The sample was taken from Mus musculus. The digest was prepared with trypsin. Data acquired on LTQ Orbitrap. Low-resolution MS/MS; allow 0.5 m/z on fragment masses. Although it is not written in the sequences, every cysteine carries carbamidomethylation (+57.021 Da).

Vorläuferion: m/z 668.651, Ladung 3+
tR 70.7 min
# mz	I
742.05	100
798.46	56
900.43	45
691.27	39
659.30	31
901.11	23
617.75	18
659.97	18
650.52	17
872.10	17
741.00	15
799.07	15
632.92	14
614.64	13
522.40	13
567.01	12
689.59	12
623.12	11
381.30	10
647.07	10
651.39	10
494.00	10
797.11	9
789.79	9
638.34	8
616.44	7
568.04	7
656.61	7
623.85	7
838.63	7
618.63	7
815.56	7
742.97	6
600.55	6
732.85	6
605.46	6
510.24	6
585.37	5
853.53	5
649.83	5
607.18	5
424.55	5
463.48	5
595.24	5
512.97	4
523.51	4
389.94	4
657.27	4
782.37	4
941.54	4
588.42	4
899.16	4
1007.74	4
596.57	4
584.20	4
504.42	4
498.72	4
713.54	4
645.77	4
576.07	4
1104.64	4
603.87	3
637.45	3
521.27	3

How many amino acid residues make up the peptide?
Number of residues: 18.

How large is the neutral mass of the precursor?
The value is 2002.931 Da, the product of (m/z − 1.00728) and 3.

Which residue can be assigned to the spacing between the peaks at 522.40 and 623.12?
Gap of 100.72 observed, consistent with residue mass 101.05 for threonine (T).

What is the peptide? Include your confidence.
1. GFGFITFTNPEHASDAMR[+6.0201]	0.99

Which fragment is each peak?
510.24 is y(9)^2 | 522.40 is b(5) | 523.51 is b(5)+i | 585.37 is y(5) | 617.75 is y(11)^2 | 623.12 is b(6) | 638.34 is y(6)-H2O | 691.27 is y(12)^2 | 742.05 is y(13)^2 | 798.46 is y(14)^2 | 872.10 is y(15)^2 | 900.43 is y(16)^2

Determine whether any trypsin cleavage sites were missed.
The peptide contains none.

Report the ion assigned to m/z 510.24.
At m/z 510.24: y(9)^2, corresponding to the last 9 residues (PEHASDAMR), charge 2+.

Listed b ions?
b5 and b6.